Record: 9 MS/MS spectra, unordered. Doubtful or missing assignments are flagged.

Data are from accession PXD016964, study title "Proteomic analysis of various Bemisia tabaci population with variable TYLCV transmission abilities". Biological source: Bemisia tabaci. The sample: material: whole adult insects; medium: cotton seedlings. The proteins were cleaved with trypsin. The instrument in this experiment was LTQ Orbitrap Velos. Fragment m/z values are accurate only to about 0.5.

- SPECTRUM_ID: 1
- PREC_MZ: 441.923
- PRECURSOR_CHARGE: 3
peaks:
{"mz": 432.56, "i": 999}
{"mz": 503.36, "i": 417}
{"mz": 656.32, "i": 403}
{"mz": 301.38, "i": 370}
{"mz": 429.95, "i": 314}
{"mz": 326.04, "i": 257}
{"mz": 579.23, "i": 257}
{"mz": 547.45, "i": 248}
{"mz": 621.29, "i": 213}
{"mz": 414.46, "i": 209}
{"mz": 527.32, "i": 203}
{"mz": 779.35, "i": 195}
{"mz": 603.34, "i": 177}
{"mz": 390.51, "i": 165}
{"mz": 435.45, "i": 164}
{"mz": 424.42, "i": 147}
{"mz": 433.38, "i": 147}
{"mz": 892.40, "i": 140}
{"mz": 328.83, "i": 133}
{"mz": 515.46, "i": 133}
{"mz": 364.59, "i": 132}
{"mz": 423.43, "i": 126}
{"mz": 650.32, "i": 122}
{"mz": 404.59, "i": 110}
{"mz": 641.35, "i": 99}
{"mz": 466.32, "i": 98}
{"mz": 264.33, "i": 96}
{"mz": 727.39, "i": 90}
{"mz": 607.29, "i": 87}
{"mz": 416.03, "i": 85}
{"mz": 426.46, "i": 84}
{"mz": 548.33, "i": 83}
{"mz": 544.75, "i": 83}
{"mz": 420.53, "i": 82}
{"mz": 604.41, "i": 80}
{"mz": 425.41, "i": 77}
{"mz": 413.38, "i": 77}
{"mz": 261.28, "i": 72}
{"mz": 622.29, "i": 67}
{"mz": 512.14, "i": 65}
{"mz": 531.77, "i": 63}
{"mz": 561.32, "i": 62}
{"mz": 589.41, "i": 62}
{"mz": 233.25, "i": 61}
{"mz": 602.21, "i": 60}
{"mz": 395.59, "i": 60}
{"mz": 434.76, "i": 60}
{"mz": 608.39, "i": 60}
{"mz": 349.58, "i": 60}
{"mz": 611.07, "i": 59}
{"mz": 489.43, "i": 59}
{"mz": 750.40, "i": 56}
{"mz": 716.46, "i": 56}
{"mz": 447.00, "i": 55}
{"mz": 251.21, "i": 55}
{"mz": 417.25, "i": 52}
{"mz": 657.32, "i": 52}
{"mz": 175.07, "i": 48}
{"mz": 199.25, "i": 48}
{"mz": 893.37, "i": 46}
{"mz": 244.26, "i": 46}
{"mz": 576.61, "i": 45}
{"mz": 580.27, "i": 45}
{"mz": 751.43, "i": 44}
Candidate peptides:
* EKPELAELIGPK [95%]
PTMs: none | Calculated mass: 1322.7446 Da
Annotation: y2 at 244.26, y5++ at 264.33, y3 at 301.38, y6++ at 328.83, y7++ at 364.59, y4 at 414.46, b4-H2O at 466.32, b9-H2O++ at 503.36, y5 at 527.32, y6 at 656.32, y6 isotope at 657.32, y7 at 727.39

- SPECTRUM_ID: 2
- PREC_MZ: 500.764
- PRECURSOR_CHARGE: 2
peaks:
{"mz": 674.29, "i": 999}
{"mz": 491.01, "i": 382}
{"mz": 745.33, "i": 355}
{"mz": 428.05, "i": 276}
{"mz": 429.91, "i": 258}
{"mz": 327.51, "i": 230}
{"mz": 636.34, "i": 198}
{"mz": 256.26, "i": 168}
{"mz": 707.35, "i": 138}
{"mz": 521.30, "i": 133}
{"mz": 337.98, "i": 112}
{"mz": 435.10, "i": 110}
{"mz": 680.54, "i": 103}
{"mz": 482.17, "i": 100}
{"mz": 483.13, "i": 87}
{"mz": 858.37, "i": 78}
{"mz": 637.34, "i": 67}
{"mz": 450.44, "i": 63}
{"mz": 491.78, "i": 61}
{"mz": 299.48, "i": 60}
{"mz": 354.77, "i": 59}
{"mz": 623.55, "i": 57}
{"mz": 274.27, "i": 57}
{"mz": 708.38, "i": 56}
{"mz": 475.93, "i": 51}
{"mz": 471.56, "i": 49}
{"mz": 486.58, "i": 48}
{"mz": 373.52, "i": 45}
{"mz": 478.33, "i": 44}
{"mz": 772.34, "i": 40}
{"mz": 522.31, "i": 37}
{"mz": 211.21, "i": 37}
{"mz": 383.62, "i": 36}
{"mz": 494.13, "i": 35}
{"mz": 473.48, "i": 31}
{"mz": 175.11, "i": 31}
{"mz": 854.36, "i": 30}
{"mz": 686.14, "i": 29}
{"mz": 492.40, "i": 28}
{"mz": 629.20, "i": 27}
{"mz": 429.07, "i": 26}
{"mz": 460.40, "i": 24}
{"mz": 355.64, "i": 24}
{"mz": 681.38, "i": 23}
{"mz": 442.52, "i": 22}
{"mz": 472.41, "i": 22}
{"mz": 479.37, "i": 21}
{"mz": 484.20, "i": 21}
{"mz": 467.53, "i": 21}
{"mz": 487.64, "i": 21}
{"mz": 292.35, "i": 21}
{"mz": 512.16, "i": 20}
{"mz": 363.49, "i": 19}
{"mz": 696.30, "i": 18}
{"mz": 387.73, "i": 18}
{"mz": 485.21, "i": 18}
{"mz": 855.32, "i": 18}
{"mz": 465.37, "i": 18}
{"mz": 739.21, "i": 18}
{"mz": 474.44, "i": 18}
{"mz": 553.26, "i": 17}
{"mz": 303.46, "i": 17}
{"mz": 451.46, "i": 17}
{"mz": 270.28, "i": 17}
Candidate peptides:
* AAIAPEWSR [95%]
PTMs: none | Calculated mass: 999.5138 Da
Annotation: y1 at 175.11, b3 at 256.26, y5++ at 337.98, y7++ at 429.91, b6 at 553.26, y5 at 674.29, y6 at 745.33, y7 at 858.37

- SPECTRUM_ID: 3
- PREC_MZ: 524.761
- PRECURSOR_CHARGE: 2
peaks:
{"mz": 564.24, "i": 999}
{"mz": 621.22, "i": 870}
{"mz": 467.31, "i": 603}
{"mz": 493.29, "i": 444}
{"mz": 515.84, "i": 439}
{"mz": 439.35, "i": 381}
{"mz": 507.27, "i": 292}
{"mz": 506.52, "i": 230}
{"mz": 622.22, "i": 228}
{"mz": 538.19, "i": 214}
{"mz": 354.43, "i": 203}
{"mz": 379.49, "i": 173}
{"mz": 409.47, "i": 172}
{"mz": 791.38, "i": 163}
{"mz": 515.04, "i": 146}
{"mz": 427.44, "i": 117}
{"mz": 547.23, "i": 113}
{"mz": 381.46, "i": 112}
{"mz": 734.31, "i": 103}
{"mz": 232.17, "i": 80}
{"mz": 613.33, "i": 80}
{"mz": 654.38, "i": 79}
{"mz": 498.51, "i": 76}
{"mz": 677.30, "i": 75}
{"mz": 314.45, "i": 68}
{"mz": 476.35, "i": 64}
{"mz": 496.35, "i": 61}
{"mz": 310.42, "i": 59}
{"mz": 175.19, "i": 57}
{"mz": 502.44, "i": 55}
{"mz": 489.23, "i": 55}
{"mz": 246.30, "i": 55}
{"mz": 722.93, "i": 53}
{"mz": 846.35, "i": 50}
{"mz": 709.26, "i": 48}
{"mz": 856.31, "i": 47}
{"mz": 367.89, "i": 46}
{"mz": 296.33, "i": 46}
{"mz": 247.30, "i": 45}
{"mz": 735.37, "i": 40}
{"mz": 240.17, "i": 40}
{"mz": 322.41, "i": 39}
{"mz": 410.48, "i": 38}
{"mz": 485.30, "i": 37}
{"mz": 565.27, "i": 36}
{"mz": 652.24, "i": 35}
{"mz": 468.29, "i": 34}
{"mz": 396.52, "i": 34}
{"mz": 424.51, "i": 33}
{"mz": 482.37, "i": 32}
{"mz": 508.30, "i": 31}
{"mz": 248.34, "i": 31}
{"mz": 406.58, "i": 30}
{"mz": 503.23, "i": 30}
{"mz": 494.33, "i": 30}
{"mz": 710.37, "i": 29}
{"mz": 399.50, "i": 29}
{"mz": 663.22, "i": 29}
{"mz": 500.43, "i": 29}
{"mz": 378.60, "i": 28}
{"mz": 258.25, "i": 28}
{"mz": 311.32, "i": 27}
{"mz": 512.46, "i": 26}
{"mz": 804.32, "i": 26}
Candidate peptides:
* EQNLANGFR [98%]
PTMs: none | Calculated mass: 1047.5098 Da
Annotation: y1 at 175.19, b4 at 485.30, y4 at 493.29, y4 isotope at 494.33, parent-H2O++ at 515.84, b5-H2O at 538.19, y5-NH3 at 547.23, y5 at 564.24, y5 isotope at 565.27, b6-H2O at 652.24, y6 at 677.30, b7-H2O at 709.26, y7 at 791.38, a8 at 846.35, b8-H2O at 856.31

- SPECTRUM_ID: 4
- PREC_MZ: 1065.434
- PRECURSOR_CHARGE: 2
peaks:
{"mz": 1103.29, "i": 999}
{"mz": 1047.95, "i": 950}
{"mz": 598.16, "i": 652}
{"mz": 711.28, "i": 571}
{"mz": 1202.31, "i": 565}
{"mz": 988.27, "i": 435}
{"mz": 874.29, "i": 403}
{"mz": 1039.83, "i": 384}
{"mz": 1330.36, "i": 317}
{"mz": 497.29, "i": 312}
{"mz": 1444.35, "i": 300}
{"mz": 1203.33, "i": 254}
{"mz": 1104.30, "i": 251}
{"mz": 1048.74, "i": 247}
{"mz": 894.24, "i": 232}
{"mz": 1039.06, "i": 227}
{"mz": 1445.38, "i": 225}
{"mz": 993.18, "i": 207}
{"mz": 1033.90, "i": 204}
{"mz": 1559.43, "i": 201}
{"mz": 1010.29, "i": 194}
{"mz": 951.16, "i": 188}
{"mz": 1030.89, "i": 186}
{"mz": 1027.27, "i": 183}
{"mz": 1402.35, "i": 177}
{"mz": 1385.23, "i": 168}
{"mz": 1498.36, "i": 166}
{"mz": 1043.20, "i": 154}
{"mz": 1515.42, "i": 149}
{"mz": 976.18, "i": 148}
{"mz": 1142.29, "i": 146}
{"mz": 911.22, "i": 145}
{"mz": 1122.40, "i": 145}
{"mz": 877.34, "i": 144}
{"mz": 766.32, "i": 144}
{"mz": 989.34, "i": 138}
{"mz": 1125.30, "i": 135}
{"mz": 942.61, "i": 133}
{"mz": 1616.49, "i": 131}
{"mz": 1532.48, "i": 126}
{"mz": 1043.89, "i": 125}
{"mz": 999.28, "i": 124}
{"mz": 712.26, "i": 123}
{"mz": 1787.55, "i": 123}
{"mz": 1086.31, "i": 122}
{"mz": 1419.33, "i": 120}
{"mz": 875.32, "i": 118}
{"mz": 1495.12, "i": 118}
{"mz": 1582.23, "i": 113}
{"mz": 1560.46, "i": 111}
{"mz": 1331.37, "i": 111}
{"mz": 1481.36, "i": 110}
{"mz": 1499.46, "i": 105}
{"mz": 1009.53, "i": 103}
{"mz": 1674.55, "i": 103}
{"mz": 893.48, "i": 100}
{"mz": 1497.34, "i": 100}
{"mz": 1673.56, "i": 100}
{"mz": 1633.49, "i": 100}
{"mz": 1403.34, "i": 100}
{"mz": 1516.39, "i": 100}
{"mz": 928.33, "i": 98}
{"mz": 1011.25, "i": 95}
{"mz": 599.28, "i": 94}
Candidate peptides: no reliable match

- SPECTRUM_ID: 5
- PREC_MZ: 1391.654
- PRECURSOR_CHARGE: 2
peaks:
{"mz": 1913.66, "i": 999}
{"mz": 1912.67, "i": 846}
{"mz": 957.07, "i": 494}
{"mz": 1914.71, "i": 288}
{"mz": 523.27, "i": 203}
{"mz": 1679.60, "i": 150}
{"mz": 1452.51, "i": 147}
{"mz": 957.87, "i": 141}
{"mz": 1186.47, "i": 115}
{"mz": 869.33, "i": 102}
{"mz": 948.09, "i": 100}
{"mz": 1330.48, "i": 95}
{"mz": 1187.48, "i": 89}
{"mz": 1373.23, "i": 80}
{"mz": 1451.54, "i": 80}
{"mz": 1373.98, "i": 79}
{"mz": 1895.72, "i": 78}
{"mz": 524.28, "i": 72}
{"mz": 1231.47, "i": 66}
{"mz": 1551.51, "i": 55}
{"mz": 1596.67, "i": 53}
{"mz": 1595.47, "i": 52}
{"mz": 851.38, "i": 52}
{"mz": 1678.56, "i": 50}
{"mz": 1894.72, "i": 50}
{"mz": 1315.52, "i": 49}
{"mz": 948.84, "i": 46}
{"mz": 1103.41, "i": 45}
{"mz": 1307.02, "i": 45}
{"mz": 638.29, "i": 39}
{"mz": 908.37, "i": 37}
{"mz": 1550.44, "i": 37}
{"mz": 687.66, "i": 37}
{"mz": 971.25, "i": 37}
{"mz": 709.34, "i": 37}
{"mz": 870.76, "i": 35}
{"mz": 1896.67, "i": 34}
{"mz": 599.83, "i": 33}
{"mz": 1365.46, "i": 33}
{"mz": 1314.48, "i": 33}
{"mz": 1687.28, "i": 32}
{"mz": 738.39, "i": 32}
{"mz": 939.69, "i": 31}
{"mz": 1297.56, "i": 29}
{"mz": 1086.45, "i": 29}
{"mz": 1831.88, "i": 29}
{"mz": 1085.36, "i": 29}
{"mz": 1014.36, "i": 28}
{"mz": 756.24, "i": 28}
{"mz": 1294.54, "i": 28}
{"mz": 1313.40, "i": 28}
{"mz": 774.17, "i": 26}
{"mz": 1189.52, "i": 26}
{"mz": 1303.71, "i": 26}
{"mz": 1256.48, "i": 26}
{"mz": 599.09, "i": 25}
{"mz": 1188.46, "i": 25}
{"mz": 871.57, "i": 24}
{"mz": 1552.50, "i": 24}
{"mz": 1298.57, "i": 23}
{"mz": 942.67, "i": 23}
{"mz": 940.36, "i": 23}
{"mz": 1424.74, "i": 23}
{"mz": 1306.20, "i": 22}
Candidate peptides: no peptide assigned

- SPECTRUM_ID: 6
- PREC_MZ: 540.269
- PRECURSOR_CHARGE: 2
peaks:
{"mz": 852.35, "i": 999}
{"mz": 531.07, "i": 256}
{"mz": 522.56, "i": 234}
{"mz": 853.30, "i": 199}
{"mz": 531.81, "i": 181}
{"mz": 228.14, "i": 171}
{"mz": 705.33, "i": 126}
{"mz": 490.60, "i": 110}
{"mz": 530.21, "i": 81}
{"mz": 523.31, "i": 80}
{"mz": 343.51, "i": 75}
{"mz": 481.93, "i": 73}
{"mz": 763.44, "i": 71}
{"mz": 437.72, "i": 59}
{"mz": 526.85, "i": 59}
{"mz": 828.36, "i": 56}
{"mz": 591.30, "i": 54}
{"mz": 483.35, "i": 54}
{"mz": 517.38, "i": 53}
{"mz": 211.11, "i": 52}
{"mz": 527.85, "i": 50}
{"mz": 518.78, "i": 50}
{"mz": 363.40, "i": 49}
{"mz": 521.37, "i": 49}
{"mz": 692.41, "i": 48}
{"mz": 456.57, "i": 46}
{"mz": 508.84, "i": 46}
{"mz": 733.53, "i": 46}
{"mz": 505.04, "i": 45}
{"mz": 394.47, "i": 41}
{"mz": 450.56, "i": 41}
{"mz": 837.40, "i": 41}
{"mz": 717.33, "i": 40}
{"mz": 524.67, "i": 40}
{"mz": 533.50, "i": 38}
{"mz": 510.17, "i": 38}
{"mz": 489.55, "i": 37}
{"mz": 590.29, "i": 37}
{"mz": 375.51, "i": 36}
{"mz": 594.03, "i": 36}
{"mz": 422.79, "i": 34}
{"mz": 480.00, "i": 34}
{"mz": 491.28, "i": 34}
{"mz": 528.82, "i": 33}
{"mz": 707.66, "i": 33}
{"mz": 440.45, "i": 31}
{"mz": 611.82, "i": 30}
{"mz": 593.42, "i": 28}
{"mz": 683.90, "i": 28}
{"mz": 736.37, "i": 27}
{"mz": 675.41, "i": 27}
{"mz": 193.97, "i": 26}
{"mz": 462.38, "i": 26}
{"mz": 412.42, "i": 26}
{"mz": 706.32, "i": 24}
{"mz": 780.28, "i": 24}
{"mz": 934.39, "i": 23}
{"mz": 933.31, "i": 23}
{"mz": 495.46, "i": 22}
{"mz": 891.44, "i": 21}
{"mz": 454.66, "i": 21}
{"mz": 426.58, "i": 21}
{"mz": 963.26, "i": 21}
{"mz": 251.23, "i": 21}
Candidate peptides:
* VQFDQVSEK [80%]
* anything else [20%]
Annotation: b2-NH3 at 211.11, b2 at 228.14, y8++ at 490.60, parent-H2O++ at 531.07, y6 at 705.33, y6 isotope at 706.32, b6 at 717.33, y7 at 852.35, y7 isotope at 853.30, b8 at 933.31

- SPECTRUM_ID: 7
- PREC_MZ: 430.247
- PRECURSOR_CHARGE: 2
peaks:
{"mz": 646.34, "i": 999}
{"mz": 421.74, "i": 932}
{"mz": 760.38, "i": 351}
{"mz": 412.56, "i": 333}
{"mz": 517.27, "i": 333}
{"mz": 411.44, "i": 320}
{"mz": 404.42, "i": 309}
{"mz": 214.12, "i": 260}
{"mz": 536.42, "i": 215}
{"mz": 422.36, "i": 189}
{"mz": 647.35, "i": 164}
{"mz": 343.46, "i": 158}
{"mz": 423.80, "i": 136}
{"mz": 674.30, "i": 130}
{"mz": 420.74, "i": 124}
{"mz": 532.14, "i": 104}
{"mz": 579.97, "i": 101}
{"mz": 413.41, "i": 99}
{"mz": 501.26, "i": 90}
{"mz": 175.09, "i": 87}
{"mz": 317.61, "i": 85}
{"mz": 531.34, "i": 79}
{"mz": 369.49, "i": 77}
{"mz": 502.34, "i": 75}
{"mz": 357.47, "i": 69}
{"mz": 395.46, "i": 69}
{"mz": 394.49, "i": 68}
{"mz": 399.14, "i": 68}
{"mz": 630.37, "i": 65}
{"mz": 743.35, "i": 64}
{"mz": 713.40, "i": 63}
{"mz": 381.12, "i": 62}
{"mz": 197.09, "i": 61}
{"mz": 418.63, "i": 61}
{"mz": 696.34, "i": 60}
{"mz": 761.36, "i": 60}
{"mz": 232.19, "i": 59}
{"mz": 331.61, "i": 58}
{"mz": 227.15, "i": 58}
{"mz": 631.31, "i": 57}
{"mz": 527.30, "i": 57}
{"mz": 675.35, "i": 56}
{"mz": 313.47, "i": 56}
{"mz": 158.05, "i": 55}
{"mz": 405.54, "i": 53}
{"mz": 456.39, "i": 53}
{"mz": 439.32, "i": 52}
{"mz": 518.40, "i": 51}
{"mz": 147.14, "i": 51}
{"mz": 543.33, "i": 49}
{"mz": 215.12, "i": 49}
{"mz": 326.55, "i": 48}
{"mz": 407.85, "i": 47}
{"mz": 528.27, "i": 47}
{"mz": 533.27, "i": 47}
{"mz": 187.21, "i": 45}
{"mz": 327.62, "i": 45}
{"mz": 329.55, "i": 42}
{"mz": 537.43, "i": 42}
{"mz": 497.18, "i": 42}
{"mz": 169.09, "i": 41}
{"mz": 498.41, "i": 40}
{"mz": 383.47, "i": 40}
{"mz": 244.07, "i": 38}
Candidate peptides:
* VNELSGIK [90%]
PTMs: none | Calculated mass: 858.4811 Da
Annotation: y1 at 147.14, b2-NH3 at 197.09, b2 at 214.12, y4 at 404.42, y4 isotope at 405.54, b4 at 456.39, y5 at 517.27, y5 isotope at 518.40, b5 at 543.33, y6 at 646.34, y6 isotope at 647.35, b7-NH3 at 696.34, b7 at 713.40, y7-NH3 at 743.35, y7 at 760.38, y7 isotope at 761.36

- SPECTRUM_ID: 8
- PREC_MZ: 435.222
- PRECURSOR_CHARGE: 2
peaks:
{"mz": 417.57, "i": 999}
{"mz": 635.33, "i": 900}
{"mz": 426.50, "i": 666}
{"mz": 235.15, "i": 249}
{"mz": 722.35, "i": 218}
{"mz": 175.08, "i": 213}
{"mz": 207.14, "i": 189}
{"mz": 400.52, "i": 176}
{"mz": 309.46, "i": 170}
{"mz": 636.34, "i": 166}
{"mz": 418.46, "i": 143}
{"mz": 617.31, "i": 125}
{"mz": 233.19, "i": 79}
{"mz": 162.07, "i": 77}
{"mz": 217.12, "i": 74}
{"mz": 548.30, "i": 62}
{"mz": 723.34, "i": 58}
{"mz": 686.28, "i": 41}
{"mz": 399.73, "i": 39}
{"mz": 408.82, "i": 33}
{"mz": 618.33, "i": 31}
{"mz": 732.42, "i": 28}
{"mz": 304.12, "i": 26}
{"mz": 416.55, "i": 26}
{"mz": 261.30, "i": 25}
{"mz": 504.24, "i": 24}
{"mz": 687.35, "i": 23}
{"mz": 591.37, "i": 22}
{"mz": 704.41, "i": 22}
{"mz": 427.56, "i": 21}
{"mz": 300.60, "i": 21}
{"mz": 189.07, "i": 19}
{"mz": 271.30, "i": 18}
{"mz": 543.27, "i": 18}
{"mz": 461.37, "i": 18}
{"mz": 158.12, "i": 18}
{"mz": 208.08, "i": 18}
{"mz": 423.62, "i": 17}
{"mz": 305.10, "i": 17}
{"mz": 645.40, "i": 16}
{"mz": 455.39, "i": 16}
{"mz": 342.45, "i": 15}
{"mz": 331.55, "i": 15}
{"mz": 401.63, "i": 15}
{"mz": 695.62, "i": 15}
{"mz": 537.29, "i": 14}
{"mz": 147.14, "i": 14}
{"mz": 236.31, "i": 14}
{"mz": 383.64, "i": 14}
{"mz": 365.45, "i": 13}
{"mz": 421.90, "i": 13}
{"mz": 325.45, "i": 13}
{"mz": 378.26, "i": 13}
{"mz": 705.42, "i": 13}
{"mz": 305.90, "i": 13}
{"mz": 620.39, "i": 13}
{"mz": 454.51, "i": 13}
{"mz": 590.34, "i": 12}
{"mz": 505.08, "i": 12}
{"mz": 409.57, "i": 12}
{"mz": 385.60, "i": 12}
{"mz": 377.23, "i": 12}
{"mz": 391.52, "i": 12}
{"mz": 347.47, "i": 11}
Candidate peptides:
* FSSSNSIK [95%]
PTMs: none | Calculated mass: 868.4290 Da
Annotation: a2 at 207.14, b2-H2O at 217.12, b2 at 235.15, b3-H2O at 304.12, parent-H2O++ at 426.50, y5 at 548.30, y6-H2O at 617.31, y6 at 635.33, y6 isotope at 636.34, y7-H2O at 704.41, y7-H2O isotope at 705.42, y7 at 722.35, b7 at 723.34

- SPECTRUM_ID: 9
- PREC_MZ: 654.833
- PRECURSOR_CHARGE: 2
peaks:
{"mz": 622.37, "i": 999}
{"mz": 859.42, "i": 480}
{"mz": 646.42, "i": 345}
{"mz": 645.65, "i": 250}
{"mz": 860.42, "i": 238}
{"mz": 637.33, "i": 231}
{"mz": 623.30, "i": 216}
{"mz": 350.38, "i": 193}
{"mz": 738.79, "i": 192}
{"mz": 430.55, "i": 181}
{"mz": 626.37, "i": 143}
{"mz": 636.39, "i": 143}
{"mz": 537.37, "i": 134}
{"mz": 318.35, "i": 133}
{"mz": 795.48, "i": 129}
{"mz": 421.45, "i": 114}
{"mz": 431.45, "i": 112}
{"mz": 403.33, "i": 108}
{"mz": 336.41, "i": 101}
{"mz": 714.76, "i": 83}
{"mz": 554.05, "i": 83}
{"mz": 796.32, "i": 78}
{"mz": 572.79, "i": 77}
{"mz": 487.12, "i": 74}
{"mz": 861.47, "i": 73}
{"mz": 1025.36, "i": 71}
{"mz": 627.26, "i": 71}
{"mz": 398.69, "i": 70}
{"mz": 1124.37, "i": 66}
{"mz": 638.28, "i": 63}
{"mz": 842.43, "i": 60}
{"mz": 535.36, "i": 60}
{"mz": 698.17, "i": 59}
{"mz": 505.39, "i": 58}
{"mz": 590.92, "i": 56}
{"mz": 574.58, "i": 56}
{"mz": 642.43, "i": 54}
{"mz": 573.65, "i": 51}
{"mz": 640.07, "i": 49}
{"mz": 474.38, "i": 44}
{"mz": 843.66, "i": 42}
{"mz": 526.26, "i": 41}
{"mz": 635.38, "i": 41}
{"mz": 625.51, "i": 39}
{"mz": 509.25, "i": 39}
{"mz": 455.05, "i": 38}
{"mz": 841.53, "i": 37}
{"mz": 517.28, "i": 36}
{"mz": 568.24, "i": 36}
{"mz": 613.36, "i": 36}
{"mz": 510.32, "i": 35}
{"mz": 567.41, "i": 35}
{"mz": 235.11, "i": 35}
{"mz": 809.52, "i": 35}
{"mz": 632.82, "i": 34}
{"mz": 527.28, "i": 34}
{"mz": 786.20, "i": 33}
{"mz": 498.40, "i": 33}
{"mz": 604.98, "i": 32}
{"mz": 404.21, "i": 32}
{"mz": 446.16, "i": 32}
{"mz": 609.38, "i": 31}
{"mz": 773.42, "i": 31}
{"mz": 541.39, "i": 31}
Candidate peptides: none found